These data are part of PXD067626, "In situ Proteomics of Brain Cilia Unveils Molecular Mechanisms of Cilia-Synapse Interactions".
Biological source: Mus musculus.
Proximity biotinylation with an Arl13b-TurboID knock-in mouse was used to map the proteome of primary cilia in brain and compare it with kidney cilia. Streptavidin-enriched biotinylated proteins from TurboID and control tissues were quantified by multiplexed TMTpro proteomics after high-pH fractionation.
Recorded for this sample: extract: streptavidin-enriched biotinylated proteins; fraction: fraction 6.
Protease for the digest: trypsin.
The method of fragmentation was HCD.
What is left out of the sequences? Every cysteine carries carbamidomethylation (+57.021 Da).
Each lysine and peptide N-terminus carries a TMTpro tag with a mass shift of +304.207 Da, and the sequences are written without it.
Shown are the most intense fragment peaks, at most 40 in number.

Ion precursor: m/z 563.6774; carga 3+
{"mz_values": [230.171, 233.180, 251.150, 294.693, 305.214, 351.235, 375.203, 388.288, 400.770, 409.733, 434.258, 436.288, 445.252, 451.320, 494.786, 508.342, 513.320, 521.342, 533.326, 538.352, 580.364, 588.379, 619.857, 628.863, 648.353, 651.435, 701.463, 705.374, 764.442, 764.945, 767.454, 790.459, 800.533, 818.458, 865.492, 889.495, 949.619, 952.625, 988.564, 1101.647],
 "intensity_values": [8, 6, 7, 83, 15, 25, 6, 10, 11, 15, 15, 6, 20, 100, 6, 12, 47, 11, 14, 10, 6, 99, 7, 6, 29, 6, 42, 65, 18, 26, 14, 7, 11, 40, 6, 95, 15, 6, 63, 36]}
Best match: EVN[Deamidated]GIAVLHK (99%)
Calculated mass: 1688.0118 Da
Error: -0.8 ppm
Protein: MAGUK p55 subfamily member 3 (Mpp3, O88910)
Fragment annotation:
mz,ion
451.32,y1+
588.38,y2+
294.69,y2++
701.46,y3+
351.24,y3++
800.53,y4+
400.77,y4++
436.29,y5++
521.34,y7++
434.26,b1+
533.33,b2+
648.35,b3+
705.37,b4+
818.46,b5+
889.50,b6+
988.56,b7+
1101.65,b8+
619.86,b9++
790.46,a5+
251.15,int. LH
305.21,cleaved tag